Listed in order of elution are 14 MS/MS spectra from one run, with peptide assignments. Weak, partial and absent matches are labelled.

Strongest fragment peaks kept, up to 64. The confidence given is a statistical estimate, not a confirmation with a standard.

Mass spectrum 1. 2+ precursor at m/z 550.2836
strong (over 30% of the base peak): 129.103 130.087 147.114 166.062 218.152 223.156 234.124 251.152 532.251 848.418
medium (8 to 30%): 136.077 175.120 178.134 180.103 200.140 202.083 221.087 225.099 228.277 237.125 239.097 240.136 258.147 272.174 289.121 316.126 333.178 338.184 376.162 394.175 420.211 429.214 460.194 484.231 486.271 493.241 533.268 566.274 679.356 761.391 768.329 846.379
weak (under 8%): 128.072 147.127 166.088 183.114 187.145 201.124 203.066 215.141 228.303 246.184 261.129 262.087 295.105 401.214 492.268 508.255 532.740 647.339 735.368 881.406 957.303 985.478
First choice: LHSNNISDAK at M+1
Assignment confidence: 0.99
Modified residues: none; Bond coverage: 9 of 9; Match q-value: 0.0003; From protein: Uncharacterized protein (A0A8R1WG48); Order taken from the database: none
Annotation: 129.103 = y1-H2O | 130.087 = y1-NH3 | 147.114 = y1 | 200.140 = y2-H2O | 201.124 = y2-NH3 | 202.083 = int SN | 203.066 = int SD | 218.152 = y2 | 223.156 = a2 | 225.099 = int HS | 251.152 = b2 | 258.147 = y5-H2O++ | 316.126 = int SNN | 333.178 = y3 | 338.184 = b3 | 420.211 = y4 | 429.214 = int SNNI | 484.231 = y9-H2O++ | 493.241 = y9++ | 566.274 = b5 | 647.339 = y6 | 679.356 = b6 | 848.418 = y8 | 985.478 = y9

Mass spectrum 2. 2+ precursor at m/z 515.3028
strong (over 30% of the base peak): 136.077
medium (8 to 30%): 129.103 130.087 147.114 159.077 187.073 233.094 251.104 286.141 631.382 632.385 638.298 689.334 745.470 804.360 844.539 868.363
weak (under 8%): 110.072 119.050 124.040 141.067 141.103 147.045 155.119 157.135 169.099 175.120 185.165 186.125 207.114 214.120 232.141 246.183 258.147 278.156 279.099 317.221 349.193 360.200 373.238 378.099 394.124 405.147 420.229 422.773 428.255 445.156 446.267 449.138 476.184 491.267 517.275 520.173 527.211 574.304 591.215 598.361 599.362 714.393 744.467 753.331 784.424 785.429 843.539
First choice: GEVIK[Carbamidomethyl]EAVK
Assignment confidence: 0.75
Other contenders: anything else (prob. 0.25)
Annotation: 129.103 = y1-H2O | 130.087 = y1-NH3 | 147.114 = y1 | 159.077 = a2 | 187.073 = b2 | 246.183 = y2 | 258.147 = a3 | 286.141 = b3 | 317.221 = y3 | 428.255 = y4-H2O | 446.267 = y4 | 631.382 = y5 | 744.467 = y6 | 784.424 = b7 | 843.539 = y7

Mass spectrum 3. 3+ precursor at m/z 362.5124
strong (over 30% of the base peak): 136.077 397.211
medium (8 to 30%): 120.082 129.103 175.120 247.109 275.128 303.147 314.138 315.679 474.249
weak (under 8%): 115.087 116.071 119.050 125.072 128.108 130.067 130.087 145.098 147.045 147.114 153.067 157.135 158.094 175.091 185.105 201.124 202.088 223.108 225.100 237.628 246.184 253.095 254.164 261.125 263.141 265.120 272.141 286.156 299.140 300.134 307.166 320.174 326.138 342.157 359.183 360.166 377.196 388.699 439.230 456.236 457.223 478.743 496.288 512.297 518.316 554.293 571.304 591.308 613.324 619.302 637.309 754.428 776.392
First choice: EYYRPW[Oxidation]R
Assignment confidence: 0.75
Other contenders: anything else (prob. 0.25)
Annotation: 136.077 = Y immonium | 158.094 = y1-NH3 | 175.120 = y1 | 237.628 = y3++ | 254.164 = int RP | 265.120 = a2 | 272.141 = int PW[Oxidation]-CO | 300.134 = int PW[Oxidation] | 307.166 = y4-NH3++ | 315.679 = y4++ | 320.174 = int YR | 359.183 = y2-H2O | 360.166 = y2-NH3 | 377.196 = y2 | 388.699 = y5-NH3++ | 397.211 = y5++ | 456.236 = y3-H2O | 457.223 = y3-NH3 | 474.249 = y3 | 478.743 = y6++ | 613.324 = y4-NH3 | 619.302 = int YRPW[Oxidation] | 776.392 = y5-NH3

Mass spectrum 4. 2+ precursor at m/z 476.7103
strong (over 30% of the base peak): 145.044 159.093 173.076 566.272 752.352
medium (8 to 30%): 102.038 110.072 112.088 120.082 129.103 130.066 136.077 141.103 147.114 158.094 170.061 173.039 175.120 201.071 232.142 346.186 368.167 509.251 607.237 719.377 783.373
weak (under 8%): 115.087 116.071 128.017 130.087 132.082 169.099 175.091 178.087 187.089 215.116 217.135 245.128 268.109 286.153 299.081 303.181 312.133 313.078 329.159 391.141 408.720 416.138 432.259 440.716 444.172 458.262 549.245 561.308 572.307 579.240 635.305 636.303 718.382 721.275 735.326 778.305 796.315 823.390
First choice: MS[Dehydrated]WGYNGR
Assignment confidence: 0.90
Modified residues: dehydration on S2; Bond coverage: 6 of 7; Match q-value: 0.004; From protein: Low molecular mass 30 kDa lipoprotein 19G1 (C7A8A3); Order taken from the database: M1-S2
Annotation: 112.088 = R-NH3 immonium | 136.077 = Y immonium | 158.094 = y1-NH3 | 159.093 = W immonium | 173.076 = a2 | 175.120 = y1 | 201.071 = b2 | 215.116 = y2-NH3 | 232.142 = y2 | 329.159 = y3-NH3 | 346.186 = y3 | 368.167 = y6-NH3++ | 444.172 = b4 | 509.251 = y4 | 549.245 = y5-NH3 | 566.272 = y5 | 579.240 = a5 | 607.237 = b5 | 721.275 = b6 | 735.326 = y6-NH3 | 752.352 = y6 | 778.305 = b7

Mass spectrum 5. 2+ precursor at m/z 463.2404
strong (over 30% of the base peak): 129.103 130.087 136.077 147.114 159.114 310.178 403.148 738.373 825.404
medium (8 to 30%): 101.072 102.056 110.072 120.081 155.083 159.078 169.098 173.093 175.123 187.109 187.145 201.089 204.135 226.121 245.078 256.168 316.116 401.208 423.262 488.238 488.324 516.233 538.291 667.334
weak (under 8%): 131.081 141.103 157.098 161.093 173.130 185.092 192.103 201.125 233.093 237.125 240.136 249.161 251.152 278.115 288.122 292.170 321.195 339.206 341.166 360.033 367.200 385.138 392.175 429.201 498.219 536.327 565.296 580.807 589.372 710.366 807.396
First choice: VSAEDIYK at M+1
Assignment confidence: 0.99
Modified residues: none; Bond coverage: 7 of 7; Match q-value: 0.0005; From protein: Eukaryotic translation initiation factor 2 subunit 1 (693063, Q4TTE0); Order taken from the database: none
Annotation: 102.056 = E immonium | 129.103 = y1-H2O | 130.087 = y1-NH3 | 131.081 = int SA-CO | 136.077 = Y immonium | 147.114 = y1 | 159.078 = int SA | 159.114 = a2 | 169.098 = b2-H2O | 173.093 = int AE-CO | 187.109 = b2 | 201.089 = int AE | 240.136 = b3-H2O | 245.078 = int ED | 288.122 = int SAE | 292.170 = y2-H2O | 310.178 = y2 | 316.116 = int AED | 403.148 = int SAED | 423.262 = y3 | 429.201 = int AEDI | 538.291 = y4 | 667.334 = y5 | 738.373 = y6 | 807.396 = y7-H2O | 825.404 = y7

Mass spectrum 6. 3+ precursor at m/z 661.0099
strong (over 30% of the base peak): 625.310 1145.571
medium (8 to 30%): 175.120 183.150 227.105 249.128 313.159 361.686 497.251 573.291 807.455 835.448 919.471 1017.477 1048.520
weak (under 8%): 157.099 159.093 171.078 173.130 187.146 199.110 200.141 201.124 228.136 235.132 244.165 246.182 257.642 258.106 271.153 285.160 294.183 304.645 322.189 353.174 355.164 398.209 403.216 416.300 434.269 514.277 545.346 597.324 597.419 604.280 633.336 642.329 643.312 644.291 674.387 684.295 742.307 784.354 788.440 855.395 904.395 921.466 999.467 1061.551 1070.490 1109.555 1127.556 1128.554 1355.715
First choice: RNPEQPLPEMNEELRK at M+1
Assignment confidence: 0.99
Modified residues: none; Bond coverage: 11 of 15; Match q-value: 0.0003; From protein: La protein homolog (A0A8R1WIK7); Order taken from the database: R1-N2, P3-E4, L14-K16
Annotation: 199.110 = int PE-CO | 200.141 = y3-NH3++ | 227.105 = int PE | 249.128 = b4++ | 271.153 = b2 | 304.645 = b5-NH3++ | 313.159 = b5++ | 353.174 = b6-NH3++ | 355.164 = int PEQ | 361.686 = b6++ | 416.300 = y3 | 497.251 = b4 | 545.346 = y4 | 573.291 = y9++ | 625.310 = b5 | 674.387 = y5 | 788.440 = y6 | 807.455 = a7 | 835.448 = b7 | 919.471 = y7 | 1048.520 = y8 | 1061.551 = b9 | 1127.556 = y9-H2O | 1128.554 = y9-NH3 | 1145.571 = y9 | 1355.715 = y11

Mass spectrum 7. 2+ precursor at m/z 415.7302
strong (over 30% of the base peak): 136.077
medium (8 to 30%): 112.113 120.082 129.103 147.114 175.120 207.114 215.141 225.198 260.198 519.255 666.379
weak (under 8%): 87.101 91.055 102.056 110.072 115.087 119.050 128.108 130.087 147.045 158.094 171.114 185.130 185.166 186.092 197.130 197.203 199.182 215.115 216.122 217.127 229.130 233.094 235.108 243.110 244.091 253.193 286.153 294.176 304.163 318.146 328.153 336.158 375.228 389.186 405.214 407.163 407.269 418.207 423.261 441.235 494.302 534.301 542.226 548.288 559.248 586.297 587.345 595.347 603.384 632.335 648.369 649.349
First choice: YATSFLK at M+1
Assignment confidence: 0.99
Modified residues: none; Bond coverage: 6 of 6; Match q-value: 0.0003; From protein: Proteasome assembly chaperone 2 (101742273, A0A8R2AKR2); Order taken from the database: none
Annotation: 120.082 = F immonium | 129.103 = y1-H2O | 130.087 = y1-NH3 | 136.077 = Y immonium | 147.114 = y1 | 207.114 = a2 | 235.108 = b2 | 260.198 = y2 | 318.146 = b3-H2O | 336.158 = b3 | 407.269 = y3 | 494.302 = y4 | 595.347 = y5 | 648.369 = y6-H2O | 649.349 = y6-NH3 | 666.379 = y6

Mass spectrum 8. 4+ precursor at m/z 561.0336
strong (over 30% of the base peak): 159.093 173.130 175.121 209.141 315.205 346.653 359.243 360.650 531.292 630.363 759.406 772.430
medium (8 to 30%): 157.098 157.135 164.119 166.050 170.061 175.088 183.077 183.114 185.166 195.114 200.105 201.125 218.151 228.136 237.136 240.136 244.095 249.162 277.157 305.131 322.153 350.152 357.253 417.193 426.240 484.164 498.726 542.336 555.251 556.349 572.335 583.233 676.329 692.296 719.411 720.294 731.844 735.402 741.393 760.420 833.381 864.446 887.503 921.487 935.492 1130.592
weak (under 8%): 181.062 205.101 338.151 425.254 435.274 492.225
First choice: HVDC[Carbamidomethyl]AHIYLNEKEVGDALR at M+2
Assignment confidence: 0.99
Modified residues: carbamidomethylation on C4; Bond coverage: 12 of 18; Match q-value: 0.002; Order taken from the database: H1-V2, D3-A5, N10-E11, G15-D16, A17-L18
Annotation: 157.098 = int VG | 175.121 = y1 | 209.141 = a2 | 228.136 = int LN | 237.136 = b2 | 244.095 = int NE | 249.162 = int IY-CO | 277.157 = int IY | 359.243 = y3 | 360.650 = b6++ | 417.193 = b7++ | 484.164 = int DC[Carbamidomethyl]AH | 498.726 = b8++ | 531.292 = y5 | 583.233 = b5 | 630.363 = y6 | 692.296 = a6 | 720.294 = b6 | 741.393 = y7-H2O | 759.406 = y7 | 760.420 = y13++ | 833.381 = b7 | 887.503 = y8 | 1130.592 = y10

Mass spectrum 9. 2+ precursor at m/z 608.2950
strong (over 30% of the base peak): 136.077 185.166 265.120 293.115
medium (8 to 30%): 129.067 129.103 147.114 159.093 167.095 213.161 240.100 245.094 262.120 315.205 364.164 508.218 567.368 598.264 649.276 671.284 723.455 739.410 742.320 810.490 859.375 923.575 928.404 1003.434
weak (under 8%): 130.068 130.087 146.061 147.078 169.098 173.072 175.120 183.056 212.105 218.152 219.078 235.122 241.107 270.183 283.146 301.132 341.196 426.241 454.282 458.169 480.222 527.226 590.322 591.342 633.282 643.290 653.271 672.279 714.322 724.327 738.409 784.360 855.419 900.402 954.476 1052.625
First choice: VIGSPEHYAWG
Assignment confidence: 0.55
Other contenders: anything else (prob. 0.45)
Annotation: 136.077 = Y immonium | 159.093 = W immonium | 185.166 = a2 | 213.161 = b2 | 262.120 = y2 | 270.183 = b3 | 364.164 = int PEH | 527.226 = int PEHY | 598.264 = int PEHYA | 633.282 = y5 | 859.375 = y7 | 928.404 = y8-H2O | 954.476 = b9 | 1003.434 = y9

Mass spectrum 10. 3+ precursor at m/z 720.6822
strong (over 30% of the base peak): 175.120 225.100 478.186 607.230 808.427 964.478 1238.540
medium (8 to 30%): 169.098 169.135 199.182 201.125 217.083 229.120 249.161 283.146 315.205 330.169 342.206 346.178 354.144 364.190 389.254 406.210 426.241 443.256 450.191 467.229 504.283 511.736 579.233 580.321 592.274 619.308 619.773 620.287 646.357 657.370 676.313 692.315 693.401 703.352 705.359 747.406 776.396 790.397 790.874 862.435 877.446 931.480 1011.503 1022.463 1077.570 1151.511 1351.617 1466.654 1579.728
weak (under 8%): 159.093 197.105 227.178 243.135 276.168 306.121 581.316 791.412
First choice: HSELLLDISEC[Carbamidomethyl]DKDDITR at M+1
Assignment confidence: 0.90
Modified residues: carbamidomethylation on C11; Bond coverage: 17 of 17; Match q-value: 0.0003; Order taken from the database: none
Annotation: 175.120 = y1 | 197.105 = a2 | 199.182 = int LL-CO | 201.125 = int IS | 217.083 = int SE | 225.100 = b2 | 227.178 = int LL | 229.120 = int LD | 243.135 = int EL | 276.168 = y2 | 330.169 = int SEL | 342.206 = int LLD | 354.144 = b3 | 389.254 = y3 | 443.256 = int SELL | 467.229 = b4 | 504.283 = y4 | 511.736 = y8++ | 580.321 = b5 | 619.308 = y5 | 619.773 = y10++ | 676.313 = y11++ | 693.401 = b6 | 747.406 = y6 | 808.427 = b7 | 862.435 = y7 | 1011.503 = y17++ | 1022.463 = y8 | 1151.511 = y9 | 1238.540 = y10 | 1351.617 = y11 | 1466.654 = y12 | 1579.728 = y13

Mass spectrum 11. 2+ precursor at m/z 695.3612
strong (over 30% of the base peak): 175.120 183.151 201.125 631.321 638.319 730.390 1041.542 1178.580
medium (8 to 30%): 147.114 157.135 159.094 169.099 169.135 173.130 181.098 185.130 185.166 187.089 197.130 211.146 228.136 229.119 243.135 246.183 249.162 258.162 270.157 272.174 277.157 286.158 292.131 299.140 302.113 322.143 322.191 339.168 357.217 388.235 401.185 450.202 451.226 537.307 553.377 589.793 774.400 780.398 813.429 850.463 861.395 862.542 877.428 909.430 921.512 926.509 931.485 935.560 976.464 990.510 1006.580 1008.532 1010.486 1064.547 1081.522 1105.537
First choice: LPPATEFEESLR at M+1
Assignment confidence: 0.99
Modified residues: none; Bond coverage: 7 of 11; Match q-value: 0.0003; From protein: Ras GTPase-activating-like protein IQGAP1 (A0A8R2G9Q5); Order taken from the database: F7-L11
Annotation: 175.120 = y1 | 183.151 = a2 | 211.146 = b2 | 589.793 = y10++ | 638.319 = y11++ | 780.398 = y6 | 909.430 = y7 | 1010.486 = y8 | 1081.522 = y9 | 1178.580 = y10

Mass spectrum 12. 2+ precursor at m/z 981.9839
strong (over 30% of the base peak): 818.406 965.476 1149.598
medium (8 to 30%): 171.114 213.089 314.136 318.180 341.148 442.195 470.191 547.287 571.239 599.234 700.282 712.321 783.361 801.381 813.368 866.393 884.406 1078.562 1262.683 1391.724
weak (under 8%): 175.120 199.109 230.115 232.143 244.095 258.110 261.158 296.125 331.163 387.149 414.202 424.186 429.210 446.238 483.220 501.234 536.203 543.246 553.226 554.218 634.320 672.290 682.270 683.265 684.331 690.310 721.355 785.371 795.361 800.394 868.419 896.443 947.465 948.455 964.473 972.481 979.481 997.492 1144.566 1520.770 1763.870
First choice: TPDQEELALFPSSTQGNK at M+1
Assignment confidence: 0.99
Modified residues: none; Bond coverage: 15 of 17; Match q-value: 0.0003; From protein: acid phosphatase (101745576, A0A8R2AJB4); Order taken from the database: T1-P2, N17-K18
Annotation: 171.114 = a2 | 199.109 = b2 | 213.089 = int PD | 230.115 = int TQ | 244.095 = int DQ | 258.110 = int QE | 261.158 = y2 | 296.125 = b3-H2O | 314.136 = b3 | 318.180 = y3 | 341.148 = int PDQ | 414.202 = a4 | 424.186 = b4-H2O | 429.210 = y4-NH3 | 442.195 = b4 | 446.238 = y4 | 470.191 = int PDQE | 501.234 = int PSSTQ | 543.246 = a5 | 547.287 = y5 | 553.226 = b5-H2O | 554.218 = b5-NH3 | 571.239 = b5 | 599.234 = int PDQEE | 634.320 = y6 | 672.290 = a6 | 682.270 = b6-H2O | 700.282 = b6 | 712.321 = int PDQEEL | 721.355 = y7 | 785.371 = a7 | 795.361 = b7-H2O | 800.394 = y8-H2O | 801.381 = y8-NH3 | 813.368 = b7 | 818.406 = y8 | 866.393 = b8-H2O | 884.406 = b8 | 947.465 = y9-H2O | 948.455 = y9-NH3 | 965.476 = y9 | 972.481 = parent-H2O++ | 979.481 = b9-H2O | 997.492 = b9 | 1078.562 = y10 | 1144.566 = b10 | 1149.598 = y11 | 1262.683 = y12 | 1391.724 = y13 | 1520.770 = y14 | 1763.870 = y16

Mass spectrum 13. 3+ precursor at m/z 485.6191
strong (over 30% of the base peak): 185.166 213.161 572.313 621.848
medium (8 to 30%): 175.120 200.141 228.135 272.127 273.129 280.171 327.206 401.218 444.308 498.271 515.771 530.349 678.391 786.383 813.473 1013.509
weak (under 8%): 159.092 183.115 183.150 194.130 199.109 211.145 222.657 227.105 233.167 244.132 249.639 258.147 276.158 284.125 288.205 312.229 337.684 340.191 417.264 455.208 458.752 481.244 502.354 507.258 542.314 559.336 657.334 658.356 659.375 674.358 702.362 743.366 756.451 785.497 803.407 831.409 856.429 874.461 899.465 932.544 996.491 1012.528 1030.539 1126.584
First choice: VLVINIEDDRIR
Assignment confidence: 0.99
Modified residues: none; Bond coverage: 11 of 11; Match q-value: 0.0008; Order taken from the database: none
Annotation: 175.120 = y1 | 185.166 = a2 | 200.141 = int IN-CO | 213.161 = b2 | 222.657 = y3++ | 228.135 = int IN | 280.171 = y4++ | 288.205 = y2 | 312.229 = b3 | 327.206 = int VIN | 337.684 = y5++ | 444.308 = y3 | 458.752 = y7++ | 507.258 = y8-NH3++ | 515.771 = y8++ | 542.314 = y4-NH3 | 559.336 = y4 | 572.313 = y9++ | 621.848 = y10++ | 657.334 = y5-NH3 | 674.358 = y5 | 678.391 = y11++ | 786.383 = y6-NH3 | 803.407 = y6 | 899.465 = y7-NH3 | 1012.528 = y8-H2O | 1013.509 = y8-NH3 | 1030.539 = y8 | 1126.584 = y9-NH3

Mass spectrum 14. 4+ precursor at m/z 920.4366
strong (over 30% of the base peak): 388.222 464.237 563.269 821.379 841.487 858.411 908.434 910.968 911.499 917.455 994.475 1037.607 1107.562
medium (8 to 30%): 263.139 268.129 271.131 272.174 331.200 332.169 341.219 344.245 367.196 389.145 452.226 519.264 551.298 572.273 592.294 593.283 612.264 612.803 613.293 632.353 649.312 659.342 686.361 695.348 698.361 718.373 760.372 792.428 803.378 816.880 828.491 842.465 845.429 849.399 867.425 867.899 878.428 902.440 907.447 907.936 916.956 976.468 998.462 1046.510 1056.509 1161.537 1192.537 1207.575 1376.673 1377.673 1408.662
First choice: EAHHHPYAISVFENTVYWSDWISDSIQTTDK at M+2
Assignment confidence: 0.90
Modified residues: none; Bond coverage: 14 of 30; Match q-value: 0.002; Order taken from the database: E1-H5, P6-I9, V11-F12, E13-N14, T15-V16, W18-S19, D24-I26, T28-K31
Annotation: 389.145 = int WSD | 464.237 = y4 | 563.269 = b10-H2O++ | 572.273 = b10++ | 592.294 = y5 | 612.264 = b5 | 612.803 = b11-H2O++ | 695.348 = b12++ | 816.880 = b14++ | 858.411 = b15-H2O++ | 907.447 = y8 | 907.936 = b16-H2O++ | 908.434 = b16-NH3++ | 916.956 = b16++ | 917.455 = b16++ iso1 | 976.468 = y9-H2O | 994.475 = y9 | 998.462 = b17++ | 1056.509 = b9 | 1107.562 = y10 | 1192.537 = b20++ | 1408.662 = y12

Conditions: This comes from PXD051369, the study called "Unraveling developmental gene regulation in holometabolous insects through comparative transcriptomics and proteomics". The sample comes from Bombyx mori. Developmental time course of the silkworm Bombyx mori covering egg, larval, pupal and adult stages, profiled by paired proteomics and 3' RNA-seq from the same whole-animal samples. Five pooled replicates per timepoint were measured by label-free single-shot proteomics to characterise stage-specific protein dynamics and compare them with transcripts and with Drosophila melanogaster. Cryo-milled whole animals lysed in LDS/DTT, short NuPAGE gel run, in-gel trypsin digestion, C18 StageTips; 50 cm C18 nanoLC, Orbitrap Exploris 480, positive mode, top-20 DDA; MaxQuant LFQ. Conditions of this sample: material: whole animal; time: egg, freshly laid (white); stage: egg. Digestion enzyme: trypsin. Measured on Orbitrap Exploris 480 (HCD).